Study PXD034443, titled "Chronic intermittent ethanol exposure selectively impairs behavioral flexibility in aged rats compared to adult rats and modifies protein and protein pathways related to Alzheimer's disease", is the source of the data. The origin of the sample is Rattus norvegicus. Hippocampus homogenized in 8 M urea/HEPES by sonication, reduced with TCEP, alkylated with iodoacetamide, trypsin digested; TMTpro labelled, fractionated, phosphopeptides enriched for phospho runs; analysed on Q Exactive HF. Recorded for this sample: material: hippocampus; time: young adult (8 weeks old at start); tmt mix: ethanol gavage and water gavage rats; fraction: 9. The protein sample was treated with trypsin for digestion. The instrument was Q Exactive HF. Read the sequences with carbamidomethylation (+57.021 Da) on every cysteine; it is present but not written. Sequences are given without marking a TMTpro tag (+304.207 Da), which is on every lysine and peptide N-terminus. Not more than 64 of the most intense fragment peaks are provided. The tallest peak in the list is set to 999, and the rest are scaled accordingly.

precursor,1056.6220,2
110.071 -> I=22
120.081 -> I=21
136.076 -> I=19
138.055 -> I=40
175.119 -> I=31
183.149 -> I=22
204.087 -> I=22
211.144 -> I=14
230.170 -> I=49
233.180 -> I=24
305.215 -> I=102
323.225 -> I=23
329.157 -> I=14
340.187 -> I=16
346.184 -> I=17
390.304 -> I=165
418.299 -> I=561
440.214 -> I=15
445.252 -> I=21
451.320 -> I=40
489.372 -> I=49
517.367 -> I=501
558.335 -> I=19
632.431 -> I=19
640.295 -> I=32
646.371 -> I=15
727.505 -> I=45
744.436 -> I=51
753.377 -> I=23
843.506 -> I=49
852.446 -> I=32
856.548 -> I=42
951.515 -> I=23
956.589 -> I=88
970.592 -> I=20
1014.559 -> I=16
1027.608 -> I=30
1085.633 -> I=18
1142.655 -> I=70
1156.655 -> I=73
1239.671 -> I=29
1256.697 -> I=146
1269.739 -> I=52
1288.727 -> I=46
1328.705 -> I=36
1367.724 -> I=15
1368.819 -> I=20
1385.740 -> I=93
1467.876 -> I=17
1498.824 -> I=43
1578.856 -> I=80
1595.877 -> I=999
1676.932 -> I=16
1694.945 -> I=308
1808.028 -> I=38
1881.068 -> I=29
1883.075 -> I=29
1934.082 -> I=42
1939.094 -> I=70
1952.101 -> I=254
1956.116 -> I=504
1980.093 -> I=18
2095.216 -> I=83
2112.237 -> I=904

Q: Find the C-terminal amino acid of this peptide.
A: Arginine, symbol R.

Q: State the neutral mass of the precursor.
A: 2111.229 Da, where the mass equals 2 times (m/z − 1.00728).

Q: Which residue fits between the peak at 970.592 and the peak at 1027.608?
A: The spacing of 57.016 matches glycine (G), whose residue mass is 57.021.

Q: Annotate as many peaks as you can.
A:
175.119 y1 +R
346.184 y3 +NG
445.252 y4 +V
558.335 y5 +L
744.436 y7 +VS
843.506 y8 +V
956.589 y9 +I
1085.633 y10 +E
1142.655 y11 +G
1256.697 y12 +N
1385.740 y13 +E
1498.824 y14 +L
1595.877 y15 +P
1694.945 y16 +V
418.299 b1 +I
517.367 b2 +V
727.505 b4 +PL
856.548 b5 +E
970.592 b6 +N
1027.608 b7 +G
1156.655 b8 +E
1269.739 b9 +I
1368.819 b10 +V
1467.876 b11 +V
329.157 y3-NH3
1239.671 y12-NH3
1367.724 y13-H2O
1578.856 y15-NH3
1676.932 y16-H2O
390.304 a1
489.372 a2
2112.237 parent
183.149 internal PL-CO
211.144 internal PL
340.187 internal PLE
640.295 internal PLENGE
305.215 tag ion

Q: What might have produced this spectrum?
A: IVPLENGEIVVSLVNGR, 0.99

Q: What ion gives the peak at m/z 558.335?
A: m/z 558.335: y5, the last 5 residues (LVNGR), charge 1+.

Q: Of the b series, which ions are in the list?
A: b1, b2, b4, b5, b6, b7, b8, b9, b10 and b11.

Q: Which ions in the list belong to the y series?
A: y1, y3, y4, y5, y7, y8, y9, y10, y11, y12, y13, y14, y15 and y16.

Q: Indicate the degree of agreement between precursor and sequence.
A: Since the calculated m/z is 1056.6210, the error works out to +0.9 ppm.